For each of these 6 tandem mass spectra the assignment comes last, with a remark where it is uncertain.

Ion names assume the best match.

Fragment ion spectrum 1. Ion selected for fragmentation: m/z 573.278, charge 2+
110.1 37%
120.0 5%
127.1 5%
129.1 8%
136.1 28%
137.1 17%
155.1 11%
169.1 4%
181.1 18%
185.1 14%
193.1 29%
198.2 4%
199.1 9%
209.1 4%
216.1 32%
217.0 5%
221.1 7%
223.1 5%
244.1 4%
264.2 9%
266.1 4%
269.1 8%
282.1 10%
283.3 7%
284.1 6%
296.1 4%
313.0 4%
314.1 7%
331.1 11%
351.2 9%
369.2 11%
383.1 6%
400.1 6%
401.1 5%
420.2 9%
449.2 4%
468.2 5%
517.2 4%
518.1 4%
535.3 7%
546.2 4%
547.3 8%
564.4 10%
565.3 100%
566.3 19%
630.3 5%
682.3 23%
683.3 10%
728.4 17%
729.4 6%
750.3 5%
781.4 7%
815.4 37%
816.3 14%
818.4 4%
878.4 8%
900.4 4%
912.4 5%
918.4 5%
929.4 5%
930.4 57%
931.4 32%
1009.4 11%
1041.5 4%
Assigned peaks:
| m/z | ion |
|---|---|
| 136.1 | immonium Y |
| 185.1 | y1 |
| 198.2 | b2-H2O |
| 199.1 | b2-NH3 |
| 216.1 | b2 |
| 264.2 | y2-H2O |
| 282.1 | y2 |
| 313.0 | b3-H2O |
| 314.1 | b3-NH3 |
| 331.1 | b3 |
| 351.2 | y3-H2O |
| 369.2 | y3 |
| 400.1 | b4-H2O |
| 468.2 | y4 |
| 547.3 | y5-H2O |
| 564.4 | precursor-H2O++ |
| 565.3 | y5 |
| 566.3 | y5 M+1 |
| 728.4 | y6 |
| 729.4 | y6 M+1 |
| 815.4 | y7 |
| 816.3 | y7 M+1 |
| 912.4 | y8-H2O |
| 930.4 | y8 |
| 931.4 | y8 M+1 |
| 1041.5 | y9-NH3 |
Candidates:
* SQDSYPVSPR[Label:13C(6)15N(4)] 99%
Calculated monoisotopic mass: 1144.5388 Da
Precursor neutral mass: 1144.541 Da

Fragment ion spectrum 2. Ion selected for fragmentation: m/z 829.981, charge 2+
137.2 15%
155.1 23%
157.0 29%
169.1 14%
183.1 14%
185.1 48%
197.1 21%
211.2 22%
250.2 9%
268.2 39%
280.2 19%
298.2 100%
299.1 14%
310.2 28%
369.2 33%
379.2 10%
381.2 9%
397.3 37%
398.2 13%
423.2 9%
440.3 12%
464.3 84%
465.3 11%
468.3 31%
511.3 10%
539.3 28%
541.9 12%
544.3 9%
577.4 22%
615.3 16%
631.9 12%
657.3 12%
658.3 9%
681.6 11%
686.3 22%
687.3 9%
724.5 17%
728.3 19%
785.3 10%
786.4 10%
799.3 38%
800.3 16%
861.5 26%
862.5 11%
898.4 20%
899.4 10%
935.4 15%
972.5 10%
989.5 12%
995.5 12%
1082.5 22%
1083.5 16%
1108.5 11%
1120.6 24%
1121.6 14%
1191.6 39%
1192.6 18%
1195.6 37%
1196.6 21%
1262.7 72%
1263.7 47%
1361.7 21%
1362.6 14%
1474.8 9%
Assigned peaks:
| m/z | ion |
|---|---|
| 155.1 | y1 |
| 157.0 | a2 |
| 185.1 | b2 |
| 250.2 | y2-H2O |
| 268.2 | y2 |
| 280.2 | b3-H2O |
| 298.2 | b3 |
| 369.2 | a4 |
| 379.2 | b4-H2O |
| 397.3 | b4 |
| 398.2 | b4 M+1 |
| 440.3 | a5 |
| 464.3 | y4 |
| 465.3 | y4 M+1 |
| 468.3 | b5 |
| 511.3 | a6 |
| 539.3 | b6 |
| 541.9 | b10++ |
| 577.4 | y5 |
| 631.9 | y11++ |
| 681.6 | y12++ |
| 724.5 | y6 |
| 861.5 | y7 |
| 862.5 | y7 M+1 |
| 935.4 | b9 |
| 972.5 | y8-NH3 |
| 989.5 | y8 |
| 1082.5 | b10 |
| 1083.5 | b10 M+1 |
| 1120.6 | y9 |
| 1121.6 | y9 M+1 |
| 1191.6 | y10 |
| 1192.6 | y10 M+1 |
| 1195.6 | b11 |
| 1196.6 | b11 M+1 |
| 1262.7 | y11 |
| 1263.7 | y11 M+1 |
| 1361.7 | y12 |
| 1362.6 | y12 M+1 |
| 1474.8 | y13 |
Candidates:
* SPLVAAMQHFLPVLK[Label:13C(6)15N(2)] 99%
Calculated monoisotopic mass: 1657.9469 Da
Precursor neutral mass: 1657.947 Da

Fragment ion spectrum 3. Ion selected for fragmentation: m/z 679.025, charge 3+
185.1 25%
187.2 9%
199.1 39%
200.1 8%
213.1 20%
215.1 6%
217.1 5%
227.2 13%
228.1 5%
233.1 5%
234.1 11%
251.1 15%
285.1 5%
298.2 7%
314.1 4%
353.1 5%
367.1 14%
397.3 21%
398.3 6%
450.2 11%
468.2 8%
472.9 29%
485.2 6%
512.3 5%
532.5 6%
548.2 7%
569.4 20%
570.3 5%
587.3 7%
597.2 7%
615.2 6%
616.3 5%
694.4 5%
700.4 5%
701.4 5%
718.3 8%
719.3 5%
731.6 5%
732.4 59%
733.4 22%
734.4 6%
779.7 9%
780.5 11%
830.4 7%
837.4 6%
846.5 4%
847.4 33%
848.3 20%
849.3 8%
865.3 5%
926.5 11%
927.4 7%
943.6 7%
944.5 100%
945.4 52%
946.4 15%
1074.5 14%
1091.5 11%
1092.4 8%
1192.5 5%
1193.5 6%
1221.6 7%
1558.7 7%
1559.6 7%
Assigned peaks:
| m/z | ion |
|---|---|
| 185.1 | y1 |
| 199.1 | a2 or y3++ |
| 227.2 | b2 |
| 285.1 | y5++ |
| 298.2 | y2 |
| 367.1 | y6++ |
| 397.3 | y3 |
| 398.3 | y3 M+1 |
| 472.9 | b9++ or y8++ |
| 512.3 | y4 |
| 569.4 | y5 |
| 570.3 | y5 M+1 |
| 700.4 | a7 |
| 731.6 | y13++ |
| 732.4 | y6 |
| 733.4 | y6 M+1 |
| 779.7 | y14++ |
| 830.4 | y7-NH3 |
| 847.4 | y7 |
| 848.3 | y7 M+1 |
| 944.5 | y8 |
| 945.4 | y8 M+1 |
| 1074.5 | y9-NH3 or b10-NH3 |
| 1091.5 | y9 |
| 1092.4 | y9 M+1 |
| 1192.5 | y10 |
| 1558.7 | y14 |
| 1559.6 | y14 M+1 |
Candidates:
* LINK[Label:13C(6)15N(2)]PGPDTFPDYGDVLR[Label:13C(6)15N(4)] 99%
Calculated monoisotopic mass: 2034.0541 Da
Precursor neutral mass: 2034.053 Da

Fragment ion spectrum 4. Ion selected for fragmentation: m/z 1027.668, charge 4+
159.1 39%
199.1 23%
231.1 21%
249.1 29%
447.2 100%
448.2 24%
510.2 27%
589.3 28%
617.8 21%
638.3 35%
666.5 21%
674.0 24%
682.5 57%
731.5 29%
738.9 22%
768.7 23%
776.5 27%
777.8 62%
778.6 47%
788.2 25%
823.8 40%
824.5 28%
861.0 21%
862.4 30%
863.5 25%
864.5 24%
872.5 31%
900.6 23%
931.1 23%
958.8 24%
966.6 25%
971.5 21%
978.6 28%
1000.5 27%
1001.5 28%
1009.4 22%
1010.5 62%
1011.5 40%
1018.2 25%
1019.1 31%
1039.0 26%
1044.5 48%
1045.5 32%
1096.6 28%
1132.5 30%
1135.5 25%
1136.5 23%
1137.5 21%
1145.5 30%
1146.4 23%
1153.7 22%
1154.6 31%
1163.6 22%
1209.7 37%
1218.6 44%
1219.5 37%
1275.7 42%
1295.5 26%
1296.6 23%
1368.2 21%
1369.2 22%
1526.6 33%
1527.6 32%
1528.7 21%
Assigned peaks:
| m/z | ion |
|---|---|
| 159.1 | immonium W |
| 231.1 | y2-H2O |
| 249.1 | y2 |
| 447.2 | y4 |
| 448.2 | y4 M+1 |
| 510.2 | b4 |
| 589.3 | b10-H3PO4++ |
| 617.8 | b11-H3PO4++ |
| 638.3 | b10++ |
| 731.5 | b12++ or y19-H3PO4+++ |
| 738.9 | b13-H3PO4++ |
| 861.0 | b15-H3PO4++ or y14++ |
| 862.4 | b7-H3PO4 |
| 1000.5 | b8-NH3 |
| 1019.1 | b25+++ |
| 1039.0 | y18-H3PO4++ |
| 1096.6 | y19-H3PO4++ |
| 1145.5 | y19++ or b20-H3PO4++ |
| 1218.6 | y21-H3PO4++ |
| 1368.2 | y24-H3PO4++ |
Candidates:
* WAHDK[Label:13C(6)15N(2)]FS[Phospho]GEEGEIEDDES[Phospho]GTENR[Label:13C(6)15N(4)]EEK[Label:13C(6)15N(2)]DNIQPTTE 60%
* WAHDK[Label:13C(6)15N(2)]FS[Phospho]GEEGEIEDDESGT[Phospho]ENR[Label:13C(6)15N(4)]EEK[Label:13C(6)15N(2)]DNIQPTTE 35%
Precursor neutral mass: 4106.643 Da

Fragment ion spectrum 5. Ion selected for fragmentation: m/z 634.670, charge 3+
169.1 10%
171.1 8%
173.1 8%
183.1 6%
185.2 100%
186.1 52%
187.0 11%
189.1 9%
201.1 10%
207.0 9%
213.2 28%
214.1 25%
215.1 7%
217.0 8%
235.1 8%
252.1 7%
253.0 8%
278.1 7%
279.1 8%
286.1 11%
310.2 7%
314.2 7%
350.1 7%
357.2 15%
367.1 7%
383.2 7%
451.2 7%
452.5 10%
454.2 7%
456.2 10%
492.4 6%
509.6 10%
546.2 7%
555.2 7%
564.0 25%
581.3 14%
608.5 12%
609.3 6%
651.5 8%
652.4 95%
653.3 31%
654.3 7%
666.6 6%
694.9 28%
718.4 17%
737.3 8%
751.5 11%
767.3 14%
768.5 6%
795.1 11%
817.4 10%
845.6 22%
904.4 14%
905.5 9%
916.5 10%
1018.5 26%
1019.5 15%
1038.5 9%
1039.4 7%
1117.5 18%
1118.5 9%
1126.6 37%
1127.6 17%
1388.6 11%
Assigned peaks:
| m/z | ion |
|---|---|
| 185.2 | y1 |
| 201.1 | b4++ |
| 213.2 | b2 |
| 278.1 | y5++ |
| 286.1 | a3 or b6++ |
| 314.2 | b3 |
| 357.2 | y3 |
| 383.2 | b4-H2O |
| 456.2 | y4 |
| 509.6 | y9++ |
| 555.2 | y5 |
| 564.0 | y16+++ |
| 609.3 | y11++ |
| 652.4 | y6 |
| 653.3 | y6 M+1 |
| 666.6 | y12++ |
| 694.9 | y13++ |
| 751.5 | y14++ |
| 767.3 | y7 |
| 768.5 | y7 M+1 |
| 795.1 | y15++ |
| 845.6 | y16++ |
| 904.4 | y8 |
| 905.5 | y8 M+1 |
| 1018.5 | y9 |
| 1019.5 | y9 M+1 |
| 1117.5 | y10 |
| 1118.5 | y10 M+1 |
| 1388.6 | y13 |
Candidates:
* LVTSIGDVVNHDPVVGDR[Label:13C(6)15N(4)] 99%
Calculated monoisotopic mass: 1900.9882 Da
Precursor neutral mass: 1900.988 Da

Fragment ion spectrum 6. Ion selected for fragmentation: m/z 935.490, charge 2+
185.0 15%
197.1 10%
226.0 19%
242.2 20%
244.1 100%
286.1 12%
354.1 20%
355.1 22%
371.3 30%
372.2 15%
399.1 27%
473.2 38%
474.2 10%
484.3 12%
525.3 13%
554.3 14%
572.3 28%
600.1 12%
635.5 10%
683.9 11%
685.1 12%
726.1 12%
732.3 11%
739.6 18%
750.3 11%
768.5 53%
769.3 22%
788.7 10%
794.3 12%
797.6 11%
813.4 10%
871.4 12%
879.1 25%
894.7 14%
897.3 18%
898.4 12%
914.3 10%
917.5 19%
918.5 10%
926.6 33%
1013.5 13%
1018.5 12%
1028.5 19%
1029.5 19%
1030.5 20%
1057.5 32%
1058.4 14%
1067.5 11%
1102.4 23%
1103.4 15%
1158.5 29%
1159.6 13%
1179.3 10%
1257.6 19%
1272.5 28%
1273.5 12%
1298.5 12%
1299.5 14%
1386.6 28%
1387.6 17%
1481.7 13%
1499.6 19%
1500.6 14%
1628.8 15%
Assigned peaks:
| m/z | ion |
|---|---|
| 226.0 | y2-H2O |
| 242.2 | b2 |
| 244.1 | y2 |
| 354.1 | b3-NH3 or y3-H2O |
| 355.1 | y3-NH3 |
| 371.3 | b3 |
| 473.2 | y4 |
| 474.2 | y4 M+1 |
| 484.3 | b4 |
| 554.3 | y5-H2O |
| 572.3 | y5 |
| 768.5 | y7 |
| 769.3 | y7 M+1 |
| 813.4 | b7 |
| 879.1 | y15++ |
| 926.6 | precursor-H2O++ |
| 1057.5 | y9 |
| 1058.4 | y9 M+1 |
| 1102.4 | b9 |
| 1103.4 | b9 M+1 |
| 1158.5 | y10 |
| 1159.6 | y10 M+1 |
| 1272.5 | y11 |
| 1273.5 | y11 M+1 |
| 1298.5 | b11 |
| 1386.6 | y12 |
| 1387.6 | y12 M+1 |
| 1481.7 | b13-NH3 or y13-H2O |
| 1499.6 | y13 |
| 1500.6 | y13 M+1 |
| 1628.8 | y14 |
Candidates:
* IKELNNTC[Carbamidomethyl]EPVVTQPK 99%
Calculated monoisotopic mass: 1868.9666 Da
Precursor neutral mass: 1868.965 Da

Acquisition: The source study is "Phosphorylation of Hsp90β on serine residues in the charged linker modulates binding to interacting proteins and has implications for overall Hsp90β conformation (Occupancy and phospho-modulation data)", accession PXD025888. The sample derives from Homo sapiens. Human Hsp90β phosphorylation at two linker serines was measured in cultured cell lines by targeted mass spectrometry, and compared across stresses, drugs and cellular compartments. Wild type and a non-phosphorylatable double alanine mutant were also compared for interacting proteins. Instrument = Orbitrap Fusion. MS2 resolution: low (0.5 m/z tolerance).